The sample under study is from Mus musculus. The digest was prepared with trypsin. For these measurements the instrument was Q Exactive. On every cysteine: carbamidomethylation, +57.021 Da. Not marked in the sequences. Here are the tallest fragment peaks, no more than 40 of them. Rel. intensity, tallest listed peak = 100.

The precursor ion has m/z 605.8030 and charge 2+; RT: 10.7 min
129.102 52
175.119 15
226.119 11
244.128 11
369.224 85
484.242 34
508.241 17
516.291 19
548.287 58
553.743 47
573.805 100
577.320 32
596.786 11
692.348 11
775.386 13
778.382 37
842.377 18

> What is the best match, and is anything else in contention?
DKKM[+15.9949]DAHPPR
ID confidence: confident, 99%

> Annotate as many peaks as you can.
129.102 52 ?
175.119 15 y1
226.119 11 b2-H2O
244.128 11 b2
369.224 85 y3
484.242 34 y8^2
508.241 17 ?
516.291 19 y9-CH4SO^2
548.287 58 y9^2
553.743 47 ?
573.805 100 parent-CH4SO^2
577.320 32 y5
596.786 11 ?
692.348 11 y6
775.386 13 y7-CH4SO
778.382 37 b7-CH4SO
842.377 18 b7

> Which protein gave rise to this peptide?
Gelsolin (Gsn, P13020), residues 657 to 666 (shared; other genes: 1).

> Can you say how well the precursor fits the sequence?
Expected m/z 605.8035; deviation -0.8 ppm.

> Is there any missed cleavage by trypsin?
Count: 2. Location: after K2 and K3.

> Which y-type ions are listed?
y1, y3, y5, y6, y8 and y9.